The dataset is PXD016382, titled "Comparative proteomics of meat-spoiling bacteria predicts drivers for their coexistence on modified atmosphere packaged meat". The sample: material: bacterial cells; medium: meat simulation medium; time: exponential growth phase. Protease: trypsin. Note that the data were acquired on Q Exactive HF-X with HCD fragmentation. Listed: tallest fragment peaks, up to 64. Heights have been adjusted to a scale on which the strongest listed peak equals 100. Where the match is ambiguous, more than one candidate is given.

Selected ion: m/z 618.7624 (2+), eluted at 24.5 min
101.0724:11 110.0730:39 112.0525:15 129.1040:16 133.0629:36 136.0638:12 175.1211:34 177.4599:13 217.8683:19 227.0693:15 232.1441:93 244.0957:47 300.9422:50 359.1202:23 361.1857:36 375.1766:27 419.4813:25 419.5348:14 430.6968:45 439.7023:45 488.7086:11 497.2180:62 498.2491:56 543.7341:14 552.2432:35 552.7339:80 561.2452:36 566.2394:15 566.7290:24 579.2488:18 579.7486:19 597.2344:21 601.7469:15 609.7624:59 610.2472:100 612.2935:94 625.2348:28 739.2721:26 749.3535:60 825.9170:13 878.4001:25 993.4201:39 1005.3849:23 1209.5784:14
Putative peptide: DQDEHNHEGR
Match confidence: 99%
Share of listed intensity explained: 78%; Backbone bonds with an ion: 9 of 9; Source protein: Apurinic/apyrimidinic endonuclease (xth, A0A1D2LXK3); Position in protein: 81-90; Species: Brochothrix thermosphacta; Termini: one end was not made by the enzyme
Fragment matches: 175.1211 y1, 232.1441 y2, 361.1857 y3, 498.2491 y4, 612.2935 y5, 749.3535 y6, 375.1766 y6(2+), 878.4001 y7, 439.7023 y7(2+), 993.4201 y8, 497.2180 y8(2+), 561.2452 y9(2+), 244.0957 b2, 359.1202 b3, 625.2348 b5, 739.2721 b6, 1005.3849 b8, 430.6968 y7-H2O(2+), 488.7086 y8-NH3(2+), 552.2432 y9-H2O(2+), 552.7339 y9-NH3(2+), 227.0693 b2-NH3, 597.2344 a5, 609.7624 parent-H2O(2+), 610.2472 parent-NH3(2+), 101.0724 imm(Q), 110.0730 imm(H)